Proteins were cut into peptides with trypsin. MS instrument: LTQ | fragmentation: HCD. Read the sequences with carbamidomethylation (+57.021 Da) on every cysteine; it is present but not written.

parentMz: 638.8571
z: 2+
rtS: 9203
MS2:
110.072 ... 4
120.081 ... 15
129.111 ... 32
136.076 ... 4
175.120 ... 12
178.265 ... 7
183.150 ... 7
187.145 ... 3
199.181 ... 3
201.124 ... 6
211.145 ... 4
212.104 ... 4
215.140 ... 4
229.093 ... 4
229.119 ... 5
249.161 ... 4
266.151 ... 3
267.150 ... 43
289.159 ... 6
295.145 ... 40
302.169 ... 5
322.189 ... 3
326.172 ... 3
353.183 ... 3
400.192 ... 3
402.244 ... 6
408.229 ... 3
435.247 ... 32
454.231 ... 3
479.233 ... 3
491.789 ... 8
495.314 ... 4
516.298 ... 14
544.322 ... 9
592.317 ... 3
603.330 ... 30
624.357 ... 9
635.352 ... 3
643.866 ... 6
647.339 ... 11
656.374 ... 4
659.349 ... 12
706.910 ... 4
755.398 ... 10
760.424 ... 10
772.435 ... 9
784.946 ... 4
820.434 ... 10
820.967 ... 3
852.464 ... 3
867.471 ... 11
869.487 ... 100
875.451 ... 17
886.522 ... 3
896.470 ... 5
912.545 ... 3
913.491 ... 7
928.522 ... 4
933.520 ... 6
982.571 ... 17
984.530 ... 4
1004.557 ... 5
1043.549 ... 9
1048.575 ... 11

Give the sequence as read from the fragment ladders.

Precursor m/z 638.8571, charge 2+, neutral mass 1275.700 Da.

y-ion series, C-terminus onward, starting at 19.018 (water plus a proton):
y1 175.120: +156.102 = R
y? 544.322: +369.202 = an unresolved gap
y? 659.349: +115.027 = D
y? 772.435: +113.086 = L/I
y? 869.487: +97.052 = P
y? 982.571: +113.084 = L/I
The whole peptide (MH+) lies 294.14 above the last y ion, matching a gap consistent with F + F

The b series is read from the N-terminus and starts from a proton (1.007):
b2 295.145: +294.138 = a gap consistent with F + F
b3 408.229: +113.084 = L/I

That gives [gap 294.138]LPLD[gap 369.202]R; these steps do not settle the rest. Each L may be isoleucine.

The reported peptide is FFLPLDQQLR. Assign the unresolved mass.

FF accounts for the 294.138 gap (calc. 294.137).
QQL accounts for the 369.202 gap (calc. 369.201).
Calculated mass 1275.698 Da; observed 1275.700 Da.

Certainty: very high
Peak labels: 869.487 (y7) | 267.150 (a2) | 295.145 (b2) | 435.247 (y7²⁺) | 982.571 (y8) | 120.081 (imm. F) | 175.120 (y1) | 659.349 (y5) | 772.435 (y6) | 544.322 (y4) | 491.789 (y8²⁺) | 183.150 (internal LP-CO) | 201.124 (internal LD-CO) | 229.119 (internal LD) | 211.145 (internal LP) | 852.464 (y7-NH3) | 454.231 (internal PLDQ) | 408.229 (b3) | 326.172 (internal PLD)